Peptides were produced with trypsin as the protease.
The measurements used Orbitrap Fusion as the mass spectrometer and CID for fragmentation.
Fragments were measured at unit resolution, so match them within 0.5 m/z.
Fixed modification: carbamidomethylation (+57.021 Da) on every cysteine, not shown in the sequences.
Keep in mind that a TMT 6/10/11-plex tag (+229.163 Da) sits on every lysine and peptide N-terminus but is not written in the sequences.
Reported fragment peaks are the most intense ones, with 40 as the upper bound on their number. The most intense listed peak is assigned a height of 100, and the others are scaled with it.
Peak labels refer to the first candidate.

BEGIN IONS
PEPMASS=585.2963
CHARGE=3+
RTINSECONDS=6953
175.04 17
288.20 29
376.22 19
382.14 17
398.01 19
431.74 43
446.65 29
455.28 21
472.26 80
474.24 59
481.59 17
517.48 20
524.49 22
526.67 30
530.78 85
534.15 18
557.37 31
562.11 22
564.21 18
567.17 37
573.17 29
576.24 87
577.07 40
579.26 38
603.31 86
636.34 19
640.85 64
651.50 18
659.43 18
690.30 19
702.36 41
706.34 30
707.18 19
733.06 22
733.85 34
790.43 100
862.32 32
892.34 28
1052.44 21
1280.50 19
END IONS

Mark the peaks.
m/z 175.04: y1
m/z 288.20: y2
m/z 474.24: y3
m/z 603.31: y4
m/z 702.36: y5
m/z 862.32: y6
m/z 431.74: y6++
m/z 524.49: y8++
m/z 706.34: b4
m/z 382.14: b5++
m/z 892.34: b6
m/z 446.65: b6++
m/z 1052.44: b7
m/z 526.67: b7++
m/z 576.24: b8++
m/z 1280.50: b9
m/z 640.85: b9++
m/z 733.85: b10++
m/z 790.43: b11++
m/z 567.17: b8-H2O++
m/z 579.26: prec-H2O+++

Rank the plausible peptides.
AYLEGECVEWLR (confidence 99%)

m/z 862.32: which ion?
mz=862.32; ion=y6; description=the last 6 residues (CVEWLR), charge 1+

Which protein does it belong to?
HLA class I histocompatibility antigen, B alpha chain (HLA-B, P01889), residues 182 to 193.